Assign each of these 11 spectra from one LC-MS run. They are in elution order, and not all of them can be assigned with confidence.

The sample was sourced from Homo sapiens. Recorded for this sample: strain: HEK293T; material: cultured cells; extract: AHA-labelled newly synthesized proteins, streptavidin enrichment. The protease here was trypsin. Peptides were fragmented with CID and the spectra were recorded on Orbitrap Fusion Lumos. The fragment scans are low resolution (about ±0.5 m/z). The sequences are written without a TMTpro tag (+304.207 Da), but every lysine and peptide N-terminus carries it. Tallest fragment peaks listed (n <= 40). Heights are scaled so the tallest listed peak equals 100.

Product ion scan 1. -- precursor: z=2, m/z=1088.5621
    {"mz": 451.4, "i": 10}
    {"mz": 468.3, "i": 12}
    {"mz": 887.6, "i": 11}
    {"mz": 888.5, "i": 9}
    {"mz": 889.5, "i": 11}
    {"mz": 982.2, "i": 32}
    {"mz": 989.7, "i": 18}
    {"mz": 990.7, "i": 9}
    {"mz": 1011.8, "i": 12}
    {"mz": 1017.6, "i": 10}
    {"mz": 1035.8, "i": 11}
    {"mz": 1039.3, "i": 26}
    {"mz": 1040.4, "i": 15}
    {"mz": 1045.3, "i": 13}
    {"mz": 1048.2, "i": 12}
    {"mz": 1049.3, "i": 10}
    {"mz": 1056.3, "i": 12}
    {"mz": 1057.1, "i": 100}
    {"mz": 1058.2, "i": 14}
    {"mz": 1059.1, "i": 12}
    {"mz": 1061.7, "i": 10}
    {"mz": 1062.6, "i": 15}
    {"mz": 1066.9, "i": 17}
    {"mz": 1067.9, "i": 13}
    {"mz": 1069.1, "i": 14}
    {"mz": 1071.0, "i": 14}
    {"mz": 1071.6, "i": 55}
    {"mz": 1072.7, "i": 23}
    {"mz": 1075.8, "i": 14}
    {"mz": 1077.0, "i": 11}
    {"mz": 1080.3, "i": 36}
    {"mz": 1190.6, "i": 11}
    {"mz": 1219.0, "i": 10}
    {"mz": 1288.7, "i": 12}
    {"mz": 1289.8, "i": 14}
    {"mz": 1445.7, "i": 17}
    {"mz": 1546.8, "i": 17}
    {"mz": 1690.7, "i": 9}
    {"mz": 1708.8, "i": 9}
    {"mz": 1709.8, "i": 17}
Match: YYTGVVNNNEMVALQ(deam)R
Probability correct: 10%
Lower-ranked matches: YYTGVVNNN(deam)EMVALQR (10%); YYTGVVNN(deam)NEMVALQR (10%)
Observed mass: 2175.110 Da
Identified fragments, taking the likeliest candidate:
- y11, 1288.7
- y15, 1708.8
- b1, 468.3

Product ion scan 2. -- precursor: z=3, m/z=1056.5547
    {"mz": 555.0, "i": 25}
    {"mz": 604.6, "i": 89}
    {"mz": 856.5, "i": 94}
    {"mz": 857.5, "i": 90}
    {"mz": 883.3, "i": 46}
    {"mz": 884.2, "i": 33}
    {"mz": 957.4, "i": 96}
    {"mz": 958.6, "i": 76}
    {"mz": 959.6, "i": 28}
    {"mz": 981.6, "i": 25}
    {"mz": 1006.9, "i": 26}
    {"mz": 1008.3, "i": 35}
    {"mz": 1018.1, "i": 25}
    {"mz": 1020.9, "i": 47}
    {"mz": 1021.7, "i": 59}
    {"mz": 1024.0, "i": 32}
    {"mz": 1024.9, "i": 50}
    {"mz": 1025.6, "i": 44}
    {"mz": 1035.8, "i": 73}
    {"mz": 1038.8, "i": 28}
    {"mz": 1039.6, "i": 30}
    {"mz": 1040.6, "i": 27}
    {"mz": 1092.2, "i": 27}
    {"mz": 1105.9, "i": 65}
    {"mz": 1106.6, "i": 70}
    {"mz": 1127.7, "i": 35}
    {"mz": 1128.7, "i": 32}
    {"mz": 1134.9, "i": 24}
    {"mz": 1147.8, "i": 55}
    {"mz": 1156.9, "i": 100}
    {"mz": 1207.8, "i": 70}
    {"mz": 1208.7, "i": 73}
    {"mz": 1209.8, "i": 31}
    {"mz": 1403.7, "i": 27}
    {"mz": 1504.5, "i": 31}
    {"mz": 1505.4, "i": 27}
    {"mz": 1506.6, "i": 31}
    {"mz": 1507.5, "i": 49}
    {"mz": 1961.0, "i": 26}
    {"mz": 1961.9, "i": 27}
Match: KEELVPSEEDFQ(deam)GITPGAQGPSSR
Probability correct: 70%
Lower-ranked matches: KEELVPSEEDFQGITPGAQGPSSR selected as M+1 (10%)
Deamidation and a 13C precursor both add about 1 Da.
Observed mass: 3166.642 Da
Identified fragments, taking the likeliest candidate:
- y9, 856.5
- y10, 957.4
- y12, 1127.7
- y14, 1403.7
- y19, 1961.0
- b4^2+, 555.0
- b5, 1207.8
- b5^2+, 604.6
- b10^2+, 883.3
- b12^2+, 1020.9
- b14^2+, 1105.9
- b15^2+, 1156.9
- b15-18^2+, 1147.8
- y19 iso1, 1961.9

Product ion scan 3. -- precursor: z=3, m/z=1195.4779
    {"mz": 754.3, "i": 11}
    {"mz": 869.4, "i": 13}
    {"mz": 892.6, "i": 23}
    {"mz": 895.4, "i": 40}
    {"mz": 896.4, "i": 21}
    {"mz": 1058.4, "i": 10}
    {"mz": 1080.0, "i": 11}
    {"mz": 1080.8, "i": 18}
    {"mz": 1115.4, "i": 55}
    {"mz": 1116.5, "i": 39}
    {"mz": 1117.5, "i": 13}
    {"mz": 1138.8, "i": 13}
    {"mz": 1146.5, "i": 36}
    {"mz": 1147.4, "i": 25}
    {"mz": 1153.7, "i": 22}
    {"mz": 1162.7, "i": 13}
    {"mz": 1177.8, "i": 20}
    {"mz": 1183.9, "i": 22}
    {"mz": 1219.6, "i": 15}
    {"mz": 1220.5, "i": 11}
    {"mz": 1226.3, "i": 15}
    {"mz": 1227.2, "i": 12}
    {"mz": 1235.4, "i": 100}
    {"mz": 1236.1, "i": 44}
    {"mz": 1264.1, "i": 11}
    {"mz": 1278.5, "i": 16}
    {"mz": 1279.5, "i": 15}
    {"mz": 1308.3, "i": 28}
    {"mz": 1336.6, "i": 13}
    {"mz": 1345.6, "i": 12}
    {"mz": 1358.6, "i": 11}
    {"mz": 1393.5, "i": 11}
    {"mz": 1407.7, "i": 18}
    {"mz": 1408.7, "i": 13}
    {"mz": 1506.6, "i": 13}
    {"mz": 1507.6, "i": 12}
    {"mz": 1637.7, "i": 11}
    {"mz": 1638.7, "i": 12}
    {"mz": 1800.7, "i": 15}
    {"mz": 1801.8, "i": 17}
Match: GGDGYDGGYGGFDDYGGYNN(deam)YGYGNDGFDDR
Probability correct: 65%
Lower-ranked matches: GGDGYDGGYGGFDDYGGYN(deam)NYGYGNDGFDDR (10%); GGDGYDGGYGGFDDYGGYNNYGYGNDGFDDR selected as M+1 (5%)
Observed mass: 3583.412 Da
Identified fragments, taking the likeliest candidate:
- y8, 895.4
- y9, 1058.4
- y10, 1115.4
- y11, 1278.5
- y12, 1393.5
- y13, 1507.6
- y25^2+, 1358.6
- b5, 754.3
- b6, 869.4
- b9, 1146.5
- b12, 1407.7
- b14, 1637.7
- b15, 1800.7
- b21^2+, 1235.4
- b22^2+, 1264.1
- b23^2+, 1345.6
- b23-18^2+, 1336.6
- y8 iso1, 896.4
- y10 iso1, 1116.5
- b9 iso1, 1147.4
- y11 iso1, 1279.5
- b12 iso1, 1408.7
- b14 iso1, 1638.7
- b15 iso1, 1801.8

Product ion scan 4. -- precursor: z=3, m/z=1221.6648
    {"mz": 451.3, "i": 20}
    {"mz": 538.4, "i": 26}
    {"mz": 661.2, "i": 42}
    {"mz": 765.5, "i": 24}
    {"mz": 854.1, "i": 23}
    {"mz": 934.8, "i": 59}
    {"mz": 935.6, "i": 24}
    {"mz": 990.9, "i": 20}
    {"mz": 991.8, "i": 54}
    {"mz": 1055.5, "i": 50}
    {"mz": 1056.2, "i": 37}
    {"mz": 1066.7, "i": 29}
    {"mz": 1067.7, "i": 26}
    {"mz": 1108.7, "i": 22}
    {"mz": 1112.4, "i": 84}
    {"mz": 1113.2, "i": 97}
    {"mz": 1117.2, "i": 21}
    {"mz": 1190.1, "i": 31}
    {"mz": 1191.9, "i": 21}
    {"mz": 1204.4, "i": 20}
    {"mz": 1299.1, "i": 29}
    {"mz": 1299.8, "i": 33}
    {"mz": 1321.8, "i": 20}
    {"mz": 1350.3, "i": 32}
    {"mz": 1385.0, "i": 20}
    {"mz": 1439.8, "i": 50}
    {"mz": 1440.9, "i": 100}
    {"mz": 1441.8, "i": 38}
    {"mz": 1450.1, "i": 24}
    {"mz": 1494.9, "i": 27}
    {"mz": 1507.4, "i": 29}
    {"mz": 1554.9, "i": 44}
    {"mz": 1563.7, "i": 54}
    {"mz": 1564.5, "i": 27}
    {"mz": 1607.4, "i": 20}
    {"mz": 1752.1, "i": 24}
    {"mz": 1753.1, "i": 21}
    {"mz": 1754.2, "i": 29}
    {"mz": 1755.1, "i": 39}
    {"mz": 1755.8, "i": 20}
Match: EQNKPDSSPLYIQN(deam)PFETSLNISK
Probability correct: 30%
Lower-ranked matches: EQNKPDSSPLYIQ(deam)NPFETSLNISK (20%); EQN(deam)KPDSSPLYIQNPFETSLNISK (15%); EQ(deam)NKPDSSPLYIQNPFETSLNISK (10%)
These differ only in where the modification sits.
Observed mass: 3661.973 Da
Identified fragments, taking the likeliest candidate:
- y1, 451.3
- y2, 538.4
- y4, 765.5
- y7, 1066.7
- y10, 1439.8
- y11, 1554.9
- b4, 1108.7
- b6^2+, 661.2
- b8, 1494.9
- b11^2+, 934.8
- b13^2+, 1055.5
- b14^2+, 1112.4
- b17^2+, 1299.1
- b20^2+, 1450.1
- b22^2+, 1563.7
- b20-18^2+, 1440.9

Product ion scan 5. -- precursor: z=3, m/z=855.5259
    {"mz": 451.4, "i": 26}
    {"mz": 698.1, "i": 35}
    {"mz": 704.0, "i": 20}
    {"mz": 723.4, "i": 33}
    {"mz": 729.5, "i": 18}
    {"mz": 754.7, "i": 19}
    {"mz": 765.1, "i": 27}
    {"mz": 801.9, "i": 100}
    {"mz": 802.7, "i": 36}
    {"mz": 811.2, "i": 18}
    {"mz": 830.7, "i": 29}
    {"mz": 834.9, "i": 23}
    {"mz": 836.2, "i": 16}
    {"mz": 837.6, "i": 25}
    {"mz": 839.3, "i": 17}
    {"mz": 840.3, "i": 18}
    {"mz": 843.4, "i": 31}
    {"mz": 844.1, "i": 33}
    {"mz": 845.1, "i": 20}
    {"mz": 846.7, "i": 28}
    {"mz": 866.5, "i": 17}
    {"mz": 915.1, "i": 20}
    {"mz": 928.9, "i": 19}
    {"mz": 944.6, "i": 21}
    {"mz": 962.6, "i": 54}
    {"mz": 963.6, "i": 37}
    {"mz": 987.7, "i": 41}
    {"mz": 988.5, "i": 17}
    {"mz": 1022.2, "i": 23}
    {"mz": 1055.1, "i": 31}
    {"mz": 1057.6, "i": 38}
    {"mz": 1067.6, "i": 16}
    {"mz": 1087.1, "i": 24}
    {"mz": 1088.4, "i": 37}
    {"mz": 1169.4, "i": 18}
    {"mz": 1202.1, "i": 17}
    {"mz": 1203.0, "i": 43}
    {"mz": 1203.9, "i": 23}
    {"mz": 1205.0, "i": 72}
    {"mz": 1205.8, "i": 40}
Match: TYFN(deam)ILIKPETLAK
Probability correct: 60%
Lower-ranked matches: TYFNILIKPETLAK selected as M+1 (20%)
Deamidation and a 13C precursor both add about 1 Da.
Observed mass: 2563.556 Da
Identified fragments, taking the likeliest candidate:
- y1, 451.4
- y6, 962.6
- y7^2+, 698.1
- y8^2+, 754.7
- y9^2+, 811.2
- b5, 944.6
- b8^2+, 801.9
- b10^2+, 915.1
- b12^2+, 1022.2
- b6 or b13^2+, 1057.6
- y6 iso1, 963.6

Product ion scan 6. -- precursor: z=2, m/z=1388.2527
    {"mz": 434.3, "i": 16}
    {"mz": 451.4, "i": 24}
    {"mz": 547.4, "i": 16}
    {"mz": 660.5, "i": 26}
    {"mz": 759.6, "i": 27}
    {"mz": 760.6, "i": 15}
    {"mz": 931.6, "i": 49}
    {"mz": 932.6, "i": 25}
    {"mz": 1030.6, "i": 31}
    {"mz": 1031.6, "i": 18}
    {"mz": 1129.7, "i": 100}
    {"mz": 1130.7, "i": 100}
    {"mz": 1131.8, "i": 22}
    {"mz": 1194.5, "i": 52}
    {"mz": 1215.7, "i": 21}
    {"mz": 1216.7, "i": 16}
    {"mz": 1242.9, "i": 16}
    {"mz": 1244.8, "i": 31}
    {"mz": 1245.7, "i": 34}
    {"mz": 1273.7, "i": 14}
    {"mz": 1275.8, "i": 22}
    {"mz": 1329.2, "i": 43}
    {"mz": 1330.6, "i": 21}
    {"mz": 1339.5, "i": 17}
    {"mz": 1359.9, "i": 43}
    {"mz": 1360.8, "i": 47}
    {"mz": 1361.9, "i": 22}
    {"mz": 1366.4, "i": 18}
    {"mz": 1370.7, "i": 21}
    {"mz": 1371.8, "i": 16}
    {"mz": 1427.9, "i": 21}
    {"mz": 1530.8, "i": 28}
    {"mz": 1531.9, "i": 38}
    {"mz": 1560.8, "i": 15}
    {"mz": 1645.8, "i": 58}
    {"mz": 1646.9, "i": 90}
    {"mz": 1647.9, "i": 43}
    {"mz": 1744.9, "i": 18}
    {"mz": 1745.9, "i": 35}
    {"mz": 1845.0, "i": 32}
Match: EILVGDVGQ(deam)TVDDPYATFVK
Probability correct: 25%
Lower-ranked matches: EILVGDVGQTVDDPYATFVK selected as M+1 (15%)
Deamidation and a 13C precursor both add about 1 Da.
Observed mass: 2774.491 Da
Identified fragments, taking the likeliest candidate:
- y1, 451.4
- y7, 1129.7
- y8, 1244.8
- y9, 1359.9
- y13, 1745.9
- y14, 1845.0
- b1, 434.3
- b2, 547.4
- b3, 660.5
- b4, 759.6
- b6, 931.6
- b7, 1030.6
- b9, 1216.7
- b12, 1531.9
- b13, 1646.9
- b4 iso1, 760.6
- b6 iso1, 932.6
- b7 iso1, 1031.6
- b13 iso1, 1647.9

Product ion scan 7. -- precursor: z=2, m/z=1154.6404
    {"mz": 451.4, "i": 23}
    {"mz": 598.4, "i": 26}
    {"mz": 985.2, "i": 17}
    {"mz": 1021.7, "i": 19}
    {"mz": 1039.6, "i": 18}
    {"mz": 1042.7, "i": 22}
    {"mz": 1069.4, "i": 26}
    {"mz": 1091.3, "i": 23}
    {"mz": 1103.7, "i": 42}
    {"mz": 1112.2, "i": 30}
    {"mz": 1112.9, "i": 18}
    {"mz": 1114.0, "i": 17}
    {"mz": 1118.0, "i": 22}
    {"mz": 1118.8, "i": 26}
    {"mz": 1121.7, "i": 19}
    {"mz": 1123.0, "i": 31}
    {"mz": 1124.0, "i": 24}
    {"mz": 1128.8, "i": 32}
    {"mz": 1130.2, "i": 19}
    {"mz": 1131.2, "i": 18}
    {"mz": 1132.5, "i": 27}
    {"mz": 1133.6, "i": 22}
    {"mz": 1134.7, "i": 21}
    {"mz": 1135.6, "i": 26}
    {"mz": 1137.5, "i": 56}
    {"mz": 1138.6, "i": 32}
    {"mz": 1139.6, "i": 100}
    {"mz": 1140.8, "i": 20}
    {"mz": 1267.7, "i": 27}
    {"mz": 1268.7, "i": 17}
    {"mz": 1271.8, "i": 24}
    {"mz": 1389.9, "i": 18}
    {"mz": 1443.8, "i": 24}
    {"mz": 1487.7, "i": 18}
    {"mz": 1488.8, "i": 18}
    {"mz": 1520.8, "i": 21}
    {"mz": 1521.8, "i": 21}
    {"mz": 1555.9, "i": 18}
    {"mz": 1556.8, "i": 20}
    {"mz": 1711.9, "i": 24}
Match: EGYVLTAVEGTIGDFK selected as M+1
Probability correct: 50%
Observed mass: 2307.266 Da (M+1 peak)
Identified fragments:
- y1, 451.4
- y2, 598.4
- b8, 1137.5
- b8 iso1, 1138.6

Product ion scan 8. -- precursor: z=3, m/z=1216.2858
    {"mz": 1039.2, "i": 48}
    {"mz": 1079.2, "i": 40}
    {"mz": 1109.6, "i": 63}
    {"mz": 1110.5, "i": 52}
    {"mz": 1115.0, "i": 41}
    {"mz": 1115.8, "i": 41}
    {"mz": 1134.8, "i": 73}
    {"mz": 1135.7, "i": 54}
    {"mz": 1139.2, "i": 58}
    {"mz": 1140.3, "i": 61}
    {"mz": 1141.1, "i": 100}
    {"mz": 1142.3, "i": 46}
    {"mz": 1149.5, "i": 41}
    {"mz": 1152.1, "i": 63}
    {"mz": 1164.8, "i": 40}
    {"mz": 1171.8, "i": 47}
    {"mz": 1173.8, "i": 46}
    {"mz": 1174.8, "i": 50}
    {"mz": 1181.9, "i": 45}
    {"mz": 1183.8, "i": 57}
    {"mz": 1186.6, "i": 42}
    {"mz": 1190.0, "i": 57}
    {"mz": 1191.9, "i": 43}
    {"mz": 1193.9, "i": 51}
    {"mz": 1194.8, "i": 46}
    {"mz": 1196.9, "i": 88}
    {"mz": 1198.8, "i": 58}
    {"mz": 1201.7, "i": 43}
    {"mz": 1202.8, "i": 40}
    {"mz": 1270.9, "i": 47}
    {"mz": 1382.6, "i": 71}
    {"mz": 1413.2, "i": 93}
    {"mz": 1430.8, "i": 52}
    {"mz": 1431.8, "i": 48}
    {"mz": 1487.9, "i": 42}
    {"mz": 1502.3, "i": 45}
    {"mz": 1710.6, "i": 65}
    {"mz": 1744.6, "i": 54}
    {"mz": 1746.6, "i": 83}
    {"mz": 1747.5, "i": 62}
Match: MSDSLWTALSNFSMPSFPGGSMFRRTK
Probability correct: 15%
Lower-ranked matches: TSN(deam)TDGIDSFLDKVDEVSTEPIPESWR (15%); TSNTDGIDSFLDKVDEVSTEPIPESWR selected as M+1 (10%)
Observed mass: 3645.836 Da
Identified fragments, taking the likeliest candidate: none made

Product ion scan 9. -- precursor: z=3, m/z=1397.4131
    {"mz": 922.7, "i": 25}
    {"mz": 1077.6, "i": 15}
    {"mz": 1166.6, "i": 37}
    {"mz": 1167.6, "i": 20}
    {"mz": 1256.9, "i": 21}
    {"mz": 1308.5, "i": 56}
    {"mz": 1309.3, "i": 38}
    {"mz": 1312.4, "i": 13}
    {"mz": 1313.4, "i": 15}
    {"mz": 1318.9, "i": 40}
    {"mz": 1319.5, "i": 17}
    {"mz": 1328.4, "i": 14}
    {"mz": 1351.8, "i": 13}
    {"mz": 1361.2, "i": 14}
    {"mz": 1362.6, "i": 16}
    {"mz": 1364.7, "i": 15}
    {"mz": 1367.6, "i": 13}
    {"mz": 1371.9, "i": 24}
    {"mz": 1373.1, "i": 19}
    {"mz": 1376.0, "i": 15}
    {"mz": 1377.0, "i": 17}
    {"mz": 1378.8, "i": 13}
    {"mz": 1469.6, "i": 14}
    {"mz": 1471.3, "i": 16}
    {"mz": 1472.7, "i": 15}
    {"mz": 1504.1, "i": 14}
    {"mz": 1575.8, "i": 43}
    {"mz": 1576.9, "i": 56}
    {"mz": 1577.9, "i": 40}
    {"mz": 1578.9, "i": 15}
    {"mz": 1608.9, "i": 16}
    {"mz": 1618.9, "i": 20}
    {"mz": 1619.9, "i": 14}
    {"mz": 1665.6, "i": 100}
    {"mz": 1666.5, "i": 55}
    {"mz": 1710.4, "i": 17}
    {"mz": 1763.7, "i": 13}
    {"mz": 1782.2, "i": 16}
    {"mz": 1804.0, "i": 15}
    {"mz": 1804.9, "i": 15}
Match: LGGDNTQLEAAEWLGLLGDEQVPQAESILDALSK selected as M+1
Probability correct: 40%
Observed mass: 4189.217 Da (M+1 peak)
Identified fragments:
- y12, 1575.8

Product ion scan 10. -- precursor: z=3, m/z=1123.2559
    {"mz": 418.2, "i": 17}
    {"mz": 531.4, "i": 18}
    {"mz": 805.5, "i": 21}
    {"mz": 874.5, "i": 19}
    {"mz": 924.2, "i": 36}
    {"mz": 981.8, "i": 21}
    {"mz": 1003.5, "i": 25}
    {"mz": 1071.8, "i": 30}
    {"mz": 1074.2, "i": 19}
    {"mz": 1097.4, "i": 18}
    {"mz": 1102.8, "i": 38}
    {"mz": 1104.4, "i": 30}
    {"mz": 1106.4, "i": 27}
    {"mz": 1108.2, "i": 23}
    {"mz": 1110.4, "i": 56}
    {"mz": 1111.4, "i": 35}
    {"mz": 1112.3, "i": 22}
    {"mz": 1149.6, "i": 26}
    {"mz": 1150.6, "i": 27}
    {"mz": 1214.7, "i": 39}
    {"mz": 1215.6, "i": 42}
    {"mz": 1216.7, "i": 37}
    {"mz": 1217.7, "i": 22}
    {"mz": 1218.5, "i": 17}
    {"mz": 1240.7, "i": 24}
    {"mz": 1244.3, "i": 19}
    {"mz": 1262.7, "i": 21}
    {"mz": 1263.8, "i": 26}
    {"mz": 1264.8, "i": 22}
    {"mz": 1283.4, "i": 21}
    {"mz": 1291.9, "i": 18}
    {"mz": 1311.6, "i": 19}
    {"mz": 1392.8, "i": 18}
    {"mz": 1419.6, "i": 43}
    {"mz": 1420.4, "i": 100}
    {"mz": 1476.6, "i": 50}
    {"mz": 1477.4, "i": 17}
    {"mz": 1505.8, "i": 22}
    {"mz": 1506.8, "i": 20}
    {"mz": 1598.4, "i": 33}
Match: GIQSDPQALGSFSGTLLQIFEDN(deam)LLNER
Probability correct: 30%
Lower-ranked matches: GIQSDPQ(deam)ALGSFSGTLLQIFEDNLLNER (30%); GIQSDPQALGSFSGTLLQIFEDNLLNER selected as M+1 (10%); GIQSDPQALGSFSGTLLQ(deam)IFEDNLLNER (5%)
Observed mass: 3366.746 Da
Identified fragments, taking the likeliest candidate:
- y3, 418.2
- y4, 531.4
- y8, 1003.5
- y9, 1150.6
- y10, 1263.8
- b5, 805.5
- b9, 1214.7
- b12, 1505.8
- b24^2+, 1419.6
- y7 or a6, 874.5
- y10 iso1, 1264.8
- b12 iso1, 1506.8

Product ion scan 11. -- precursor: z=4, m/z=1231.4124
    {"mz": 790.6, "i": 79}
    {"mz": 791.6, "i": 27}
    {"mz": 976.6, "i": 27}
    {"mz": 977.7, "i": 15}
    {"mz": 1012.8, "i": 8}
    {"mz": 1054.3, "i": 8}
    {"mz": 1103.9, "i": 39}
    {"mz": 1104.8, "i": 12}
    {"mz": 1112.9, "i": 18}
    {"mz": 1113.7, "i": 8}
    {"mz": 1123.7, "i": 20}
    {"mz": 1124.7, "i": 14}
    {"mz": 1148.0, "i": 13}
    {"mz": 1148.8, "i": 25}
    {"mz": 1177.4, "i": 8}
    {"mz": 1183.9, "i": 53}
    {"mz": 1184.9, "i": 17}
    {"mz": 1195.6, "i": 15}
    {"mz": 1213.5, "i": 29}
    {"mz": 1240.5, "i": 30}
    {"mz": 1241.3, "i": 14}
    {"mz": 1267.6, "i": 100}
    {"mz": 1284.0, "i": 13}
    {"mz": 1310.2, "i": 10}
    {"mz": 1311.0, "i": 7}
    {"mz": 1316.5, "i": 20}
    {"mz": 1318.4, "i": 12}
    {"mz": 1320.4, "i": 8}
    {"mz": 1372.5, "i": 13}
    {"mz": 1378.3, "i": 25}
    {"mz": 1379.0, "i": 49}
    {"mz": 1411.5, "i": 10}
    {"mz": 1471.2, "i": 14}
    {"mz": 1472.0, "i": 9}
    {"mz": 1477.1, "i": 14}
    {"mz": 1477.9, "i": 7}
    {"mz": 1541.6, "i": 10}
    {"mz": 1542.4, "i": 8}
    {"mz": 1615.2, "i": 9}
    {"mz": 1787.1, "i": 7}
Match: SLSLDSFLLNHSLEYTVAALSSWLEFTLENIFWPELK selected as M+1
Probability correct: 70%
Lower-ranked matches: SLSLDSFLLN(deam)HSLEYTVAALSSWLEFTLENIFWPELK (15%)
Deamidation and a 13C precursor both add about 1 Da.
Protein's organism: Homo sapiens | Observed mass: 4921.620 Da (M+1 peak)
Identified fragments, taking the likeliest candidate:
- y4, 790.6
- y5, 976.6
- y6, 1123.7
- b15^2+, 1012.8
- b17^2+, 1112.9
- b18^2+, 1148.0
- b19^2+, 1183.9
- b20^2+, 1240.5
- b21^2+, 1284.0
- b24^2+, 1477.1
- b25^2+, 1541.6
- b26^2+, 1615.2
- b22-18^2+, 1318.4
- b23-18^2+, 1411.5
- y4 iso1, 791.6
- y5 iso1, 977.7
- y6 iso1, 1124.7